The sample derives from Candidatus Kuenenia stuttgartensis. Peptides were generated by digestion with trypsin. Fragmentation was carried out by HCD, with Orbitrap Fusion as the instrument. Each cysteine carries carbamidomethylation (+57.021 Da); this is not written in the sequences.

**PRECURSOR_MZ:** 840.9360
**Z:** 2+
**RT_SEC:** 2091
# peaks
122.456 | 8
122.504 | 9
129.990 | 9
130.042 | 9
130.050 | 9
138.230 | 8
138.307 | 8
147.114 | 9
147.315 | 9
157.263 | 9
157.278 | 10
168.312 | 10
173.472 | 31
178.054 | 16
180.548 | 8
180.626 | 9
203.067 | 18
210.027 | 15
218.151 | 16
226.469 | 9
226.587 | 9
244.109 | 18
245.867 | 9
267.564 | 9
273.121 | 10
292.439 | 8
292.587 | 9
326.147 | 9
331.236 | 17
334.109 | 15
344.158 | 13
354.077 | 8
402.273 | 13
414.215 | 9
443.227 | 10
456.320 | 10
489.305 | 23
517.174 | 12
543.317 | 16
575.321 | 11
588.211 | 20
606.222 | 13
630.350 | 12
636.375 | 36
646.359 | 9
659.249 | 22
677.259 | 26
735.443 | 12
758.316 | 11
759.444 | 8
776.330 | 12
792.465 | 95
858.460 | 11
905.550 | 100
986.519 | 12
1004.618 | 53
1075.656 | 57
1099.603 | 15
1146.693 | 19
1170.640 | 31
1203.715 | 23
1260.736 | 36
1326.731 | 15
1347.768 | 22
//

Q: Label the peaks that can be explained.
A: y1 147.114 | y2 218.151 | y3 331.236 | y4 402.273 | y5 489.305 | y6 636.375 | y7 735.443 | y8 792.465 | y9 905.550 | y10 1004.618 | y11 1075.656 | y12 1146.693 | y13 1203.715 | y14 1260.736 | y15 1347.768 | b2 203.067 | b3 334.109 | b7 606.222 | b8 677.259 | b9 776.330 | b6-H2O 517.174 | b7-H2O 588.211 | b8-H2O 659.249 | b9-H2O 758.316 | int SGGA 273.121

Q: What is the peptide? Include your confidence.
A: SDMSGGAAVLGVFSALAK (0.99)

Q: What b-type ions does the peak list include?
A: b2, b3, b7, b8 and b9.